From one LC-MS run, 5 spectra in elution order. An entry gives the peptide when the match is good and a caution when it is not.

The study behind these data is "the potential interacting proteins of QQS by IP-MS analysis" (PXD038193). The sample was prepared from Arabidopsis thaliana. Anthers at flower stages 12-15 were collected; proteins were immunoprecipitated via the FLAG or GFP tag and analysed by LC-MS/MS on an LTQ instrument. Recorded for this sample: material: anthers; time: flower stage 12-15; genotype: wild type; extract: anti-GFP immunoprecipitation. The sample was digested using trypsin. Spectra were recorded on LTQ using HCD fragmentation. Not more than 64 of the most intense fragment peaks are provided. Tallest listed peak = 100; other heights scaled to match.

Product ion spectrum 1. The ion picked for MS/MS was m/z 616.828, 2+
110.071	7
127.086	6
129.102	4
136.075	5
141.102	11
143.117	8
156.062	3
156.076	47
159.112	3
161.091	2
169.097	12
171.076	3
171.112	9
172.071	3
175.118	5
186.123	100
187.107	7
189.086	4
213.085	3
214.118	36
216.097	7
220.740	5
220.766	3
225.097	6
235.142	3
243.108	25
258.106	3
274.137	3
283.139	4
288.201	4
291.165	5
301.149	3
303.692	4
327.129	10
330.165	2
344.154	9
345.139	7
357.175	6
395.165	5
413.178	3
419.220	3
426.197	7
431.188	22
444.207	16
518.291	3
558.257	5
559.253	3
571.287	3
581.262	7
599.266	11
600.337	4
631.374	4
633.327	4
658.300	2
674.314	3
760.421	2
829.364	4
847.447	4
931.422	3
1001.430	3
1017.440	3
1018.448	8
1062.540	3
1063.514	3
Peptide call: VATNSELVQSGK (90%)
Calculated monoisotopic mass: 1231.6408 Da
Peptide ends: one end was not made by the enzyme
Assignments:
* 129.102 = y1-H2O
* 143.117 = a2
* 171.112 = b2
* 186.123 = y2-H2O
* 187.107 = y2-NH3
* 274.137 = y3-NH3
* 291.165 = y3
* 419.220 = y4
* 518.291 = y5
* 631.374 = y6
* 760.421 = y7
* 847.447 = y8
* 1062.540 = y10

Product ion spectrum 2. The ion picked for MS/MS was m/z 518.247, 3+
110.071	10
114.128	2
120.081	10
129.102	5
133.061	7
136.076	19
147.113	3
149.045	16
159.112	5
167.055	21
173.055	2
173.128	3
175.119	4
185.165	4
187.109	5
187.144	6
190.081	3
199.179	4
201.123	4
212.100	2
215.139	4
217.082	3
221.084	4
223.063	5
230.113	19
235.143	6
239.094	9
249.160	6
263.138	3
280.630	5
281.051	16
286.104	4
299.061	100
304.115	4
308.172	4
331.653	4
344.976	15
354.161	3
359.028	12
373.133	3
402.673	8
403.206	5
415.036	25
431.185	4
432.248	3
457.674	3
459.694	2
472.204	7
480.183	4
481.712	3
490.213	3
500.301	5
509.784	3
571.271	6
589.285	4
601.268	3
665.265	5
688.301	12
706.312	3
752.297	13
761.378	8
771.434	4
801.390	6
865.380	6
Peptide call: VSDTSVVLSM(ox)DNNR (90%)
Calculated monoisotopic mass: 1551.7199 Da
From protein: Keratin, type II cytoskeletal 5 (KRT5, P13647)
Peptide ends: one end was not made by the enzyme
Assignments:
* 159.112 = a2
* 175.119 = y1
* 187.109 = b2
* 403.206 = y3
* 472.204 = b5-H2O
* 490.213 = b5
* 571.271 = b6-H2O
* 589.285 = b6
* 601.268 = y5-CH4SO
* 665.265 = y5
* 688.301 = y6-CH4SO
* 752.297 = y6
* 801.390 = y7-CH4SO
* 865.380 = y7

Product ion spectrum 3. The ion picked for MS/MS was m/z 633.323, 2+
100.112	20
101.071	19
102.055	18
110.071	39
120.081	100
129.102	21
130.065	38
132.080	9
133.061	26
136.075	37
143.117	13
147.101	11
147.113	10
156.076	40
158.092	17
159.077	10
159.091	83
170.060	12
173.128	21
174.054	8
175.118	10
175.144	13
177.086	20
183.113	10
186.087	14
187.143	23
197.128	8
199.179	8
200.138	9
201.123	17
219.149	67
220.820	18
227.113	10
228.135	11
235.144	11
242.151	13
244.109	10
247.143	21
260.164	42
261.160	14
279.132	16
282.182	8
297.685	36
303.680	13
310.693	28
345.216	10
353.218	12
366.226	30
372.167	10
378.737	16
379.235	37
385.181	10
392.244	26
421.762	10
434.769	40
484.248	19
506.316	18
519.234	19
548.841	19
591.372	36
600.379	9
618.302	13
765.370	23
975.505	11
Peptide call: FVYAHFPINAS (60%)
Assignments:
* 110.071 = imm(H)
* 120.081 = imm(F)
* 136.075 = imm(Y)
* 159.077 = y2-H2O
* 177.086 = y2
* 219.149 = a2
* 247.143 = b2
* 372.167 = internal YAH
* 519.234 = internal YAHF
* 618.302 = b5
* 765.370 = b6
* 975.505 = b8

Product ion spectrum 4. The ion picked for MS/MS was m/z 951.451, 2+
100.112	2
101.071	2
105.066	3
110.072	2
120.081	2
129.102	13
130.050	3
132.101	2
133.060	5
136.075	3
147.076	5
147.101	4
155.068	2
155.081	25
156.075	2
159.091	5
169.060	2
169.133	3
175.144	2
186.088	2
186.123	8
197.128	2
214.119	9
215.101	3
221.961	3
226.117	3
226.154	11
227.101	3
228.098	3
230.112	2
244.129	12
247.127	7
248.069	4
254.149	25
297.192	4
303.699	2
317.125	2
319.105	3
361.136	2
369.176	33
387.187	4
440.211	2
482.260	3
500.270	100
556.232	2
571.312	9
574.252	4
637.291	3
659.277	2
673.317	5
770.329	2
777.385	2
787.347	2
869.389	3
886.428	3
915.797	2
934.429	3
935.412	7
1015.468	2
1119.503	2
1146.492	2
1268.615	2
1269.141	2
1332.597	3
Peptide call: NVSTGDVNVEMNAAPGVDL (99%)
Calculated monoisotopic mass: 1900.8837 Da
From protein: Keratin, type I cytoskeletal 10 (KRT10, P13645)
Peptide ends: one end was not made by the enzyme
Assignments:
* 132.101 = y1
* 155.081 = internal PG
* 186.088 = internal NA
* 186.123 = a2
* 214.119 = b2
* 215.101 = internal DV
* 226.117 = internal APG
* 247.127 = y2
* 254.149 = internal PGV
* 317.125 = internal MNA
* 361.136 = internal STGD
* 369.176 = internal PGVD
* 482.260 = y5-H2O
* 500.270 = y5
* 556.232 = b6-H2O
* 571.312 = y6
* 574.252 = b6
* 673.317 = b7
* 770.329 = b8-NH3
* 787.347 = b8
* 869.389 = b9-NH3
* 886.428 = b9
* 1015.468 = b10
* 1146.492 = b11

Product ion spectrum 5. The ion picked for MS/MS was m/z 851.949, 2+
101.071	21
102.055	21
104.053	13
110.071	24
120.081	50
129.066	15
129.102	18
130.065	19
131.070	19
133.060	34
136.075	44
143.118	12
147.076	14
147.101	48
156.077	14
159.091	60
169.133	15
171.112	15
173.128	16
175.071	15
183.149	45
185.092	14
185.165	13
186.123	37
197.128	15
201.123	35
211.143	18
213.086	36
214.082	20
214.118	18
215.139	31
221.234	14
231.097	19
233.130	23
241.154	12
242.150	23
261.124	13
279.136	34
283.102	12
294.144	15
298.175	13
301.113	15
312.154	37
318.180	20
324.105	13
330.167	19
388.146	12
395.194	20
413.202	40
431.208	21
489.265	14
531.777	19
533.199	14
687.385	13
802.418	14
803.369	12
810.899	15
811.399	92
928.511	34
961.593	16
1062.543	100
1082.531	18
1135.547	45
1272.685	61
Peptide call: ETVTPIPYDVVNDLK (85%)
Calculated monoisotopic mass: 1701.8825 Da
Peptide ends: one end was not made by the enzyme
Assignments:
* 102.055 = a1
* 129.102 = y1-H2O
* 136.075 = imm(Y)
* 213.086 = b2-H2O
* 231.097 = b2
* 298.175 = internal VTP
* 312.154 = b3-H2O
* 330.167 = b3
* 413.202 = b4-H2O
* 431.208 = b4
* 489.265 = y4
* 531.777 = y9 2+
* 802.418 = y7
* 1062.543 = y9
* 1272.685 = y11